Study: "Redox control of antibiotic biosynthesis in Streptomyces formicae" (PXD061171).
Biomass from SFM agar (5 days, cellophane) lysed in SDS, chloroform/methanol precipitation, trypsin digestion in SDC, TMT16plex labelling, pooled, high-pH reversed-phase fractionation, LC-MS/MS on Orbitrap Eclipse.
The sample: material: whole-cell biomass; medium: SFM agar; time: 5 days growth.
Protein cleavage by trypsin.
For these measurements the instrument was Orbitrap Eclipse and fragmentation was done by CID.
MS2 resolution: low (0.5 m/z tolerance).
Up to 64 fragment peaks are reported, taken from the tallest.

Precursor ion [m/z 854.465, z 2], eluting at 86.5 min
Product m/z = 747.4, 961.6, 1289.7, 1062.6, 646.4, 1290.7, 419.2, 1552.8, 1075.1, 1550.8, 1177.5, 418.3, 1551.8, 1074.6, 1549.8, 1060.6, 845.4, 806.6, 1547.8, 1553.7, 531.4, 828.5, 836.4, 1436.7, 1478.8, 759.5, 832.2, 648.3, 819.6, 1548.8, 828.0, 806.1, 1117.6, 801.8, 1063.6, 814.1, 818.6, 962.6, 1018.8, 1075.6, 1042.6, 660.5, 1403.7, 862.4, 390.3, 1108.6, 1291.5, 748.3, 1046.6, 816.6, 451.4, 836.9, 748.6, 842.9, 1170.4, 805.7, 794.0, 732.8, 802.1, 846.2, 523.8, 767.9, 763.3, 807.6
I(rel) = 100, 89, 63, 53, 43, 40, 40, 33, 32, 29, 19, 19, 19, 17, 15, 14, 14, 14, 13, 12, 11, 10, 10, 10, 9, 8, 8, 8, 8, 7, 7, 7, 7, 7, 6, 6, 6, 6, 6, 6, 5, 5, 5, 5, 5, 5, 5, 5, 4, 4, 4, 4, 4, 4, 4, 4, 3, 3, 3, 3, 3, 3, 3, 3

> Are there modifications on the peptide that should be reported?
Yes: a TMTpro tag on the N-terminus.

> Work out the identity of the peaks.
y7 or b4 (747.4), b6 or y9 (961.6), b10 (1289.7), y10 (1062.6), b3 (646.4), y12 (1290.7), y3 (419.2), y11 (1177.5), b1 (418.3), b7 (1060.6), b2 (531.4), b5-H2O (828.5), b11 (1436.7), y6 (648.3), b8 (1117.6), y10 M+1 (1063.6), a5 (818.6), b7-H2O (1042.6), y8 (862.4), a1 (390.3), y12 M+1 (1291.5)

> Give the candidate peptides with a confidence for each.
(+304.21)-LLDTVDVGGDFPR (near certain)

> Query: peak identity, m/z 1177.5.
The peak at m/z 1177.5 is the ion y11, which here means the last 11 residues (DTVDVGGDFPR), charge 1+.

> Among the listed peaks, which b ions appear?
b1, b2, b3, b7, b8, b10 and b11.

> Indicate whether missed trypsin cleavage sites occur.
No, none.